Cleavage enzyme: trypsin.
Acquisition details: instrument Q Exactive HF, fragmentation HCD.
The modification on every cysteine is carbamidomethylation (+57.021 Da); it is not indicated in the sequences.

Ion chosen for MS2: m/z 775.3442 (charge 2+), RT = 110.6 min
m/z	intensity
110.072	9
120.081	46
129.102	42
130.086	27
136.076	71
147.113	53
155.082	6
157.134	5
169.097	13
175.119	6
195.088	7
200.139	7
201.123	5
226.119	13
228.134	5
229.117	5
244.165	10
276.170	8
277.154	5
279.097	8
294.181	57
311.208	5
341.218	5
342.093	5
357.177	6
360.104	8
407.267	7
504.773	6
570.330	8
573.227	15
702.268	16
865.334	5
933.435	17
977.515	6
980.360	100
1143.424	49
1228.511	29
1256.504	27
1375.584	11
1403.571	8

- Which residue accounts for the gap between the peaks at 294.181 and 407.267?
  The residue matching the gap of 113.086 is leucine or isoleucine (L/I), residue mass 113.084.

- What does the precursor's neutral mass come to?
  Mass (neutral) 1548.674 Da, computed as (m/z − 1.00728) × 2.

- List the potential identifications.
  * (ac)-GSRDDEYDYLFK [99%]

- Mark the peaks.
  b8+ (980.360) | immonium Y (136.076) | y2+ (294.181) | y1+ (147.113) | b9+ (1143.424) | immonium F (120.081) | y1-H2O+ (129.102) | a10+ (1228.511) | y1-NH3+ (130.086) | b10+ (1256.504) | b6+ (702.268) | b5+ (573.227) | a11+ (1375.584) | y2-H2O+ (276.170) | y4+ (570.330) | YD internal (279.097) | DDE internal (360.104) | b11+ (1403.571) | y3+ (407.267) | b7+ (865.334) | y2-NH3+ (277.154) | DDE-H2O internal (342.093)

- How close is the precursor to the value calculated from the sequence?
  Theory gives m/z 775.3439; the error is then +0.4 ppm.

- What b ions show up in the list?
  b5, b6, b7, b8, b9, b10 and b11.

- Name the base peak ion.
  Peak m/z 980.360 -> b8+: the first 8 residues (GSRDDEYD), charge 1+.

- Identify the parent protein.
  Ras-related protein rab-11.1 (rab-11.1, O01803, Caenorhabditis elegans), residues 2 to 13 (other genes whose proteins hold it: 1).